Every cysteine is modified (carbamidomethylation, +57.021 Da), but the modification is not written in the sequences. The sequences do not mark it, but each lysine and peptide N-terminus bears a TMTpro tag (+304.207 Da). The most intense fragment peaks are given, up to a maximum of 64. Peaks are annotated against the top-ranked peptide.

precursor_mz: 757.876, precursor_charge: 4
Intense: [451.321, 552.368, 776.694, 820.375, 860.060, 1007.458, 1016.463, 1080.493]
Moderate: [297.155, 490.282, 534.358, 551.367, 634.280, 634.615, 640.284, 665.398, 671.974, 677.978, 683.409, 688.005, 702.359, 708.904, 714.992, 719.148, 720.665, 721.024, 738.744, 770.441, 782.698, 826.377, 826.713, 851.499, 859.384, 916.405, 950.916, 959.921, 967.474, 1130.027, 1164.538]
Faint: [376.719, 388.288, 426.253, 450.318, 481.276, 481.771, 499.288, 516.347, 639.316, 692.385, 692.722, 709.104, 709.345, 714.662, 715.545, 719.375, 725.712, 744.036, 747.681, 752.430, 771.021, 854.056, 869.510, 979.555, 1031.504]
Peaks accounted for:
mz,ion
451.321,y1
552.368,y2
683.409,y3
770.441,y4
869.510,y5
499.288,y6++
859.384,b12++
916.405,b13++
959.921,b14++
1016.463,b15++
1080.493,b16++
1130.027,b17++
534.358,y2-H2O
665.398,y3-H2O
752.430,y4-H2O
376.719,y4-H2O++
851.499,y5-H2O
426.253,y5-H2O++
979.555,y6-H2O
490.282,y6-H2O++
702.359,b10-H3PO4++
950.916,b14-H2O++
967.474,b15-H3PO4++
1007.458,b15-H2O++
1031.504,b16-H3PO4++
1164.538,b18-H2O++
Match: ASTEEVS[+79.9663]QERSENSIQVSMTK
Match probability: 45%
Next best: AS[+79.9663]TEEVSQERSENSIQVSMTK 30%; AST[+79.9663]EEVSQERSENSIQVSMTK 20%
The fragments leave the site open.
Protein match: Endonuclease ALBA3 (ALBA3, Q8IJX8); Protein positions: 2-22; Organism: Plasmodium falciparum

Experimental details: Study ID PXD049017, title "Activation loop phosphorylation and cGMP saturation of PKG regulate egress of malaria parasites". The specimen is from Plasmodium falciparum 3D7. For digestion, trypsin was used. Fragmentation was carried out by CID, with Orbitrap Eclipse as the instrument.